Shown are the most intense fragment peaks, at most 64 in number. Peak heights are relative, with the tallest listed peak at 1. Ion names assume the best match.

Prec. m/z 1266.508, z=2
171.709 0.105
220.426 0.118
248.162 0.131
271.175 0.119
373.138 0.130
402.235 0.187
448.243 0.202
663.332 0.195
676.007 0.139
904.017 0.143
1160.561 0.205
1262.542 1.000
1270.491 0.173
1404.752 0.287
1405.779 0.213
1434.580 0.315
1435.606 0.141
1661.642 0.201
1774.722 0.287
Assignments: 248.162 (y2); 448.243 (y4); 663.332 (y6); 1262.542 (y11); 1434.580 (y13); 1774.722 (y17); 1270.491 (b15); 373.138 (int. AGED)
Possible identities: {"GGAAGEDEAGGPEGDPEEEDSQAETK": "60%"}
Observed mass: 2531.001 Da

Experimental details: The sample comes from Homo sapiens. Protein digestion was performed with trypsin. MS instrument: Orbitrap Fusion Lumos.